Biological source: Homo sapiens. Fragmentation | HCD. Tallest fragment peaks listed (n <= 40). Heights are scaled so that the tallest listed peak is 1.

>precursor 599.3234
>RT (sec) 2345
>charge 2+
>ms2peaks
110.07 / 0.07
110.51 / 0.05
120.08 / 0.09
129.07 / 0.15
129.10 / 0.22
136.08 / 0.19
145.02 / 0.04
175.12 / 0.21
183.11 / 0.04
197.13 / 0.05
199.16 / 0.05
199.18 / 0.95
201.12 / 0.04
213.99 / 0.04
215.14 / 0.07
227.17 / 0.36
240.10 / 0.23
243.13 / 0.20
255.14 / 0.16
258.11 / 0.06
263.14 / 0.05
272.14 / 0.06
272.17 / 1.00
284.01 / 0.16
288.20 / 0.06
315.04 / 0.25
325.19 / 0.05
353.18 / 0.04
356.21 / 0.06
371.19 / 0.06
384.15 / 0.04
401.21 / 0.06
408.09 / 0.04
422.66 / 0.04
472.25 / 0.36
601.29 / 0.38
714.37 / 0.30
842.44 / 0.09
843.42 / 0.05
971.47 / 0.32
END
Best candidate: LLEQIEAEPR
ID confidence: near certain
Runners-up: none found
Modified residues: none | Theoretical neutral mass: 1196.6401 Da | Error: -6.6 ppm | Share of listed intensity explained: 73% | Cleavages seen: 8 of 9 | Source protein: Cullin-associated NEDD8-dissociated protein 2 (CAND2, O75155) | Protein positions: 900-909 | Observed mass: 1196.632 Da | Residues whose order the peaks leave open: none
Peak annotations: y1+ = 175.12, a2+ = 199.18, internal LE-CO = 215.14, b2+ = 227.17, internal EQ-H2O = 240.10, internal LE = 243.13, y2-NH3+ = 255.14, internal EQ = 258.11, y2+ = 272.17, internal LEQ-H2O = 353.18, b3+ = 356.21, internal LEQ = 371.19, y3+ = 401.21, y4+ = 472.25, y5+ = 601.29, y6+ = 714.37, y7+ = 842.44, y8+ = 971.47